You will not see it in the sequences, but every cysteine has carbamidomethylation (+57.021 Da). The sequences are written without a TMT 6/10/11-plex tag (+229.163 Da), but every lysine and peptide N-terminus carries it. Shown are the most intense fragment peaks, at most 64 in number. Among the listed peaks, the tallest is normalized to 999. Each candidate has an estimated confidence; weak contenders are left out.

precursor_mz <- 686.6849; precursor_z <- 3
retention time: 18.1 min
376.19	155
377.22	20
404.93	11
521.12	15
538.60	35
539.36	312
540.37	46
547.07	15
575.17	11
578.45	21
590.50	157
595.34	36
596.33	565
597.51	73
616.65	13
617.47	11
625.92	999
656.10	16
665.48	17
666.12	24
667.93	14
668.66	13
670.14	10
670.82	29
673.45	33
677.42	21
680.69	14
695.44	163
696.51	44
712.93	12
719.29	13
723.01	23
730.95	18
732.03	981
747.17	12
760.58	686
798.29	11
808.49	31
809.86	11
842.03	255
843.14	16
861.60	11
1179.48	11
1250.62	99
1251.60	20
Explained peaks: 376.19 (y1 +K), 539.36 (y2 +Y), 596.33 (y3 +G), 695.44 (y4 +V), 808.49 (y5 +I), 1179.48 (b9), 590.50 (b9++), 1250.62 (b10 +A), 625.92 (b10++), 732.03 (b12++ +IV), 760.58 (b13++ +G), 842.03 (b14++ +Y), 578.45 (y3-H2O), 673.45 (b11-H2O++), 723.01 (b12-H2O++), 377.22 (y1 iso1), 540.37 (y2 iso1), 696.51 (y4 iso1), 1251.60 (b10 iso1)
Interpretation: MADGTCQDAAIVGYK (confidence 0.99)
Mods: only the fixed ones; Calculated monoisotopic mass: 2057.0327 Da; Precursor error: +0.1 ppm; Explained intensity: 91%; Cleavages seen: 6 of 14; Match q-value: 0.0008; From protein: Profilin-1 (PFN1, P07737); Residues: 12-26; Measured neutral mass: 2057.033 Da; Residues the ladder does not order: M1-A9

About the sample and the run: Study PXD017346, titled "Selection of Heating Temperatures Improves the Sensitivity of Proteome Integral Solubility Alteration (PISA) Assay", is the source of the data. Derived from Homo sapiens. Experimental condition: material: cell line lysate. Proteins were digested with trypsin. Tandem mass spectra were obtained on Orbitrap Fusion by means of CID fragmentation. Fragments were measured at unit resolution, so match them within 0.5 m/z.